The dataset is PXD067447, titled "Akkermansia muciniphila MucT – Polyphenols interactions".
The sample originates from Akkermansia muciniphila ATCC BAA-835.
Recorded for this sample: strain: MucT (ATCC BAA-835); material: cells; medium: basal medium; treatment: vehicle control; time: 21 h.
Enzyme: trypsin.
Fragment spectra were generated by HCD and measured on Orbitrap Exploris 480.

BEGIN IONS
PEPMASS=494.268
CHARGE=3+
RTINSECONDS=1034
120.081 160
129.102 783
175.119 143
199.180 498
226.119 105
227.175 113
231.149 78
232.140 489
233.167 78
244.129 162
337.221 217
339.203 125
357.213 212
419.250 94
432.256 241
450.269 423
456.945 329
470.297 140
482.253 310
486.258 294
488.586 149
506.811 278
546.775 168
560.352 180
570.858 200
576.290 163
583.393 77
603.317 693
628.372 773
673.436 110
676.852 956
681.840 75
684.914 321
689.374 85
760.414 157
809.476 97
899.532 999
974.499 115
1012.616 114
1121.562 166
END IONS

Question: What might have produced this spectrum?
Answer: KFIEPYRVTDGR (secure)

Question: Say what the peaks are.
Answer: {"Imm-F": 120.081, "y1": 175.119, "y2": 232.140, "y8^2": 482.253, "y9^2": 546.775, "y10^2": 603.317, "y11^2": 676.852}
Apparently also in the isolation window: LLDKLPEIKKER [z=3] - b2 227.175, y3 432.256, b4 470.297, y4 560.352, y5 673.436, b7 809.476, y7 899.532, y8 1012.616